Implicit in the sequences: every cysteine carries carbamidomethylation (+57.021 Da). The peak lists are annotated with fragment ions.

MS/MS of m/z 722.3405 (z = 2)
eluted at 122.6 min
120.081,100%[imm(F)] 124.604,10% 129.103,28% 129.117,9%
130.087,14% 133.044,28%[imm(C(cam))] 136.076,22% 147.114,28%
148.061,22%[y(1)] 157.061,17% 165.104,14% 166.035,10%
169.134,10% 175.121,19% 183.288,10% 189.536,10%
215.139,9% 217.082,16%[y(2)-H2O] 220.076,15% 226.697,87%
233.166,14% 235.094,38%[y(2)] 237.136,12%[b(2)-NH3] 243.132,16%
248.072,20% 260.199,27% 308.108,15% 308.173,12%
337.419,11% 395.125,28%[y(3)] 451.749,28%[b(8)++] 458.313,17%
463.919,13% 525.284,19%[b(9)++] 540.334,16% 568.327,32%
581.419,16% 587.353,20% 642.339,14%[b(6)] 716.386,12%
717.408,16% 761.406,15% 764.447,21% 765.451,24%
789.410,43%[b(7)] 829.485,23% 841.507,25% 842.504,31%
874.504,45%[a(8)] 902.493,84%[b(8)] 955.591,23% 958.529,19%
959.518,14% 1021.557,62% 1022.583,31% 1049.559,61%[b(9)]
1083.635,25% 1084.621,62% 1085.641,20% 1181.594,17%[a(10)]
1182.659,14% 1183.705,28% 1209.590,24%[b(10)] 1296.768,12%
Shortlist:
- RPPSGFFLFCSE: confident, 99%
Formula: C67H94N16O18S | Monoisotopic mass: 1442.6653 Da | Precursor mass error: +0.8 ppm | Cleavages seen: 6 of 11 | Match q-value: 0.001 | Termini: one end was not made by the enzyme

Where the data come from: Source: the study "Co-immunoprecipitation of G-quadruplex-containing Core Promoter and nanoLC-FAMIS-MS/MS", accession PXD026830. The biological source of the sample is Homo sapiens. The study asks how G-quadruplex structures in core promoter DNA influence transcription by identifying nuclear proteins that bind a biotin-labeled G4-forming core promoter DNA. Pull-downs with HEK293T nuclear extract were done with or without the G4-stabilizing ligand TMPyP4 (20 µM). Conditions of this sample: strain: HEK293T; material: nuclear extract; extract: pull-down with biotinylated G4-containing core promoter DNA; treatment: vehicle (DMSO). Protease: trypsin. Recorded with HCD fragmentation (instrument: Orbitrap Exploris 480).